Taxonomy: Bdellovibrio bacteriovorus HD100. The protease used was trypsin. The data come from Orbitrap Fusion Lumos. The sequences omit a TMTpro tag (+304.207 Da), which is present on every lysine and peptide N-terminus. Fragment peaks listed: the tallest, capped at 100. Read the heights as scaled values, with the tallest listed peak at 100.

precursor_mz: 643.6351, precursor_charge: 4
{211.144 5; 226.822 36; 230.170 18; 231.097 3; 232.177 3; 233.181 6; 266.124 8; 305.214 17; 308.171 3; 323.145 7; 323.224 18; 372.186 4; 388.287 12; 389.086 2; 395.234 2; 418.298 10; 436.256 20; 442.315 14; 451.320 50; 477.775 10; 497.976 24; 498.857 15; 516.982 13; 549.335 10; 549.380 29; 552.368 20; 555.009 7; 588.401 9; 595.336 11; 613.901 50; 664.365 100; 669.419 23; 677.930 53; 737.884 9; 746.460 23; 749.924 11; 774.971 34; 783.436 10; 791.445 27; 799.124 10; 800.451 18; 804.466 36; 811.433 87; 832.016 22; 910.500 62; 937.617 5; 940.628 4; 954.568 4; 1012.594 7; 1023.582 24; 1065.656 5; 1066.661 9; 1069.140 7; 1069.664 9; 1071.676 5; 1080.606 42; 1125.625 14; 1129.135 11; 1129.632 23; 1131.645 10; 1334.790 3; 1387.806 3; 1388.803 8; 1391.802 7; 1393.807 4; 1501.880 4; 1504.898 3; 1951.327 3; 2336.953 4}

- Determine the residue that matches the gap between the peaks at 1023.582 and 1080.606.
  The interval measures 57.024 and matches glycine (G), residue mass 57.021.

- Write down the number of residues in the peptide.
  Length: 14 residues.

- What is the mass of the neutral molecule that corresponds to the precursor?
  Computed: 2570.511 Da. Method: (m/z − 1.00728) × 4.

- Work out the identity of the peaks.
  ET internal (231.097); HQ internal (266.124); tag ion (305.214); LGH internal (308.171); GHQ internal (323.145); b1 (436.256); y2^2 (442.315); y1 (451.320); y7^3 (497.976); y3^2 (498.857); y8^3 (516.982); b2 (549.335); y4^2 (549.380); y5^2 (613.901); b3 (664.365); y6-NH3^2 (669.419); y6^2 (677.930); b10^2 (737.884); y7^2 (746.460); y8^2 (774.971); a4 (783.436); b4 (811.433); b5 (910.500); b6 (1023.582); b7 (1080.606)

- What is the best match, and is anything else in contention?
  MLDFVLGHQETIKK
How sure: 99%

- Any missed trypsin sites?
  Cleavage was missed after K13, for a total of 1.

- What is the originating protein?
  DNA polymerase III subunit delta' (holB, Q6MP27), residues 4 to 17.

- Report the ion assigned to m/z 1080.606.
  You are looking at b7 at m/z 1080.606, which corresponds to the first 7 residues (MLDFVLG), charge 1+.